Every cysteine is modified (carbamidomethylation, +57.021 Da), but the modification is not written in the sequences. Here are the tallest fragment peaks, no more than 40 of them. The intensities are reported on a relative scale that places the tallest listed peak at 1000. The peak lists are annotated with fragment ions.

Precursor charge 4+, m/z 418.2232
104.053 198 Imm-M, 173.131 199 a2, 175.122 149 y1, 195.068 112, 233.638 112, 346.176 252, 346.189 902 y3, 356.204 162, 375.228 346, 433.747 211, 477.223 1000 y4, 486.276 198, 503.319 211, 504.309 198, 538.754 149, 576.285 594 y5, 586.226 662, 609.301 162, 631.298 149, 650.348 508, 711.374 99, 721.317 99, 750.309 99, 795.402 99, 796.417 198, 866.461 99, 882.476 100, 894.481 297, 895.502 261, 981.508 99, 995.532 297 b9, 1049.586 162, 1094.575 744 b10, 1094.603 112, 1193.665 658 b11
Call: SITEHKADLVVMGNR (90%)
Monoisotopic mass: 1668.8617 Da
Precursor mass error: +1.2 ppm
Cleavages seen: 5 of 14
Source protein: Stress response protein nhaX (D915_005208, A0A2H1CA34)
Protein's organism: Fasciola hepatica

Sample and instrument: The sample was prepared from Fasciola hepatica. The study characterises the protein cargo of extracellular vesicles released in vitro by adult Fasciola hepatica and isolated by a gravity flow dialysis method, comparing it with vesicles from differential centrifugation, and tests their immunomodulatory effects on murine dendritic cells. The deposited data are a shotgun proteomics identification of the gravity-flow vesicles. Sample conditions: material: extracellular vesicles from excretory-secretory products; time: adult stage, 5 h culture; extract: gravity flow dialysis isolation. Proteins were cut into peptides with trypsin.